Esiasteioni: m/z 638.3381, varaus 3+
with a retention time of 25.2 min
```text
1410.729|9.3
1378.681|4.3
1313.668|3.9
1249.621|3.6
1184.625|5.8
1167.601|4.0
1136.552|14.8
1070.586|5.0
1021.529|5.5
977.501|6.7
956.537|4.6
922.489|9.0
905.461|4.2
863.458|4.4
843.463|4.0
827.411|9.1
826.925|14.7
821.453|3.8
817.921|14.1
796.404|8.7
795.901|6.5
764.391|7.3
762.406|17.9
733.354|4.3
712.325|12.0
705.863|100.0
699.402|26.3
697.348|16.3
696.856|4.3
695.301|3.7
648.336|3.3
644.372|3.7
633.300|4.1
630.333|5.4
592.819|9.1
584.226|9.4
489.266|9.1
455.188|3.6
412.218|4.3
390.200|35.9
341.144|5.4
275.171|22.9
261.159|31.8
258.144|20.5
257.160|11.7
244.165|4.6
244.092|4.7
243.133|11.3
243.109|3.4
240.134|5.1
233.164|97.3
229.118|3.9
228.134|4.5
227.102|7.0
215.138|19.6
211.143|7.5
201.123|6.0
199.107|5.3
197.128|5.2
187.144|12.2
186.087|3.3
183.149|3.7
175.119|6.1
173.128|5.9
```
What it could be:
  FIELPENNEKPIVDQK, probability 99%
Modifications: none
Molecular formula: C86H137N21O28
Precursor error: -0.9 ppm
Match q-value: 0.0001
Precursor neutral mass: 1911.992 Da
Residues whose order the peaks leave open: F1-I2, E9-K10, P11-I12, Q15-K16
Interpreted peaks: 705.86 -> y12(2+); 233.16 -> a2; 390.20 -> b3; 261.16 -> b2; 699.40 -> y6; 275.17 -> y2; 258.14 -> y2-17; 215.14 -> IE-28 internal; 762.41 -> b13(2+); 697.35 -> y12-17(2+); 826.93 -> y14(2+); 817.92 -> y14-18(2+); 712.33 -> PENNEK internal; 257.16 -> y2-18; 243.13 -> IE internal; 584.23 -> PENNE internal; 1410.73 -> y12; 489.27 -> y4; 592.82 -> y10(2+); 211.14 -> LP internal; 227.10 -> PE internal; 1184.63 -> y10; 341.14 -> PEN internal; 199.11 -> PE-28 internal; 1070.59 -> y9; 244.09 -> EN internal; 956.54 -> y8; 696.86 -> y12-18(2+); 1167.60 -> y10-17; 1313.67 -> y11; 183.15 -> LP-28 internal; 455.19 -> PENN internal; 648.34 -> y11-18(2+)

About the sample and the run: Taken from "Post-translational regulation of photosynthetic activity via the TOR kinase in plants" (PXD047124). Origin (species): Nicotiana benthamiana. The sample: material: leaf; treatment: biotin labelling; extract: streptavidin enrichment of biotinylated proteins. Digest: trypsin. Mass spectrometer Q Exactive, fragmentation HCD.